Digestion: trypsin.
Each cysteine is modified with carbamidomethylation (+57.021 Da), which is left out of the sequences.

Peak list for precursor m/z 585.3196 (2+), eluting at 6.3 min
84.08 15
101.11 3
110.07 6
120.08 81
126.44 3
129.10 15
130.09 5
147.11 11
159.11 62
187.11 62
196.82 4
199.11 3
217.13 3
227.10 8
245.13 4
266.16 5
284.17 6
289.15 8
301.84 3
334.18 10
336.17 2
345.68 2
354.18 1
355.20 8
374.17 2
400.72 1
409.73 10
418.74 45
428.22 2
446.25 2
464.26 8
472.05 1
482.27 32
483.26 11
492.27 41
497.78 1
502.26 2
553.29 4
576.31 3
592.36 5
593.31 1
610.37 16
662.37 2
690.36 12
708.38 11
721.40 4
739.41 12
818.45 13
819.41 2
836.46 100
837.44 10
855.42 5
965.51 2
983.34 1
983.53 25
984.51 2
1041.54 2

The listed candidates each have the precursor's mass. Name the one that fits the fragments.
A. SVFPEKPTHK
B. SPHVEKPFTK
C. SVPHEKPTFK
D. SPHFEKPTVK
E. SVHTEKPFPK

A (SVFPEKPTHK).

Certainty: 99%
Marked peaks:
y7 836.46
immonium F 120.08
b2 187.11
a2 159.11
y7^2+ 418.74
y8^2+ 492.27
y4 482.27
y8 983.53
y5 610.37
y1-H2O 129.10
immonium K-NH3 84.08
y7-H2O 818.45
internal-PEKPTH 690.36
y6 739.41
y1 147.11
y8-H2O^2+ 483.26
y7-H2O^2+ 409.73
b3 334.18
internal-PEK 355.20
y4-H2O 464.26
internal-PE 227.10
y2 284.17
immonium H 110.07
y5-H2O 592.36
y2-H2O 266.16
y1-NH3 130.09
internal-FP 245.13
y6-H2O 721.40
immonium K 101.11
internal-FP-CO 217.13
internal-PT 199.11
prec-H2O^2+ 576.31
internal-FPE 374.17
internal-FPEK 502.26
internal-PTH 336.17